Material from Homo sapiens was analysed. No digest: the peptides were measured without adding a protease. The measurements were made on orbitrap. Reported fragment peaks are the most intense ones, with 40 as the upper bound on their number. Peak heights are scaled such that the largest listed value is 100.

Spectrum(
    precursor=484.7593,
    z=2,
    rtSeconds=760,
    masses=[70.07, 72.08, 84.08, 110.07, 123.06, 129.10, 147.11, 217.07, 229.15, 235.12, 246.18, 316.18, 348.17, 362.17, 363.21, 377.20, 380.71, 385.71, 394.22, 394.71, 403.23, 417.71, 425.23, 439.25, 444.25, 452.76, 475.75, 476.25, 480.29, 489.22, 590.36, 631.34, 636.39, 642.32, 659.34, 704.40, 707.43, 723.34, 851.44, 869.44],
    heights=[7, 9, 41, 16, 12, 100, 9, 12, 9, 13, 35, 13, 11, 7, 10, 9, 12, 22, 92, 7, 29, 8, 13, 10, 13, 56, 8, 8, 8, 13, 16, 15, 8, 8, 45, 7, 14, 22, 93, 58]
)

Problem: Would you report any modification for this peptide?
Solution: Yes. Modification entry: oxidation on M1.

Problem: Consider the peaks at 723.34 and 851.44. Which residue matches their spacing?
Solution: Gap of 128.10 observed, consistent with residue mass 128.09 for lysine (K).

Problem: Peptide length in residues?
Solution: It contains 8 residues.

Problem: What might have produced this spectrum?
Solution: M(ox)NARPHKV
Assignment confidence: confident, 99%

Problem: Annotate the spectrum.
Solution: {"70.07": "imm P", "72.08": "imm V", "84.08": "imm K-NH3", "110.07": "imm H", "229.15": "y2-NH3", "246.18": "y2", "362.17": "b6^2+", "363.21": "internal PHK", "417.71": "b7-NH3^2+", "425.23": "b4-CH4SO", "452.76": "parent-CH4SO^2+", "475.75": "parent-H2O^2+", "476.25": "parent-NH3^2+", "480.29": "y4", "489.22": "b4", "636.39": "y5", "659.34": "b6-CH4SO", "707.43": "y6", "723.34": "b6", "851.44": "b7"}

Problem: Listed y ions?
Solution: y2, y4, y5 and y6.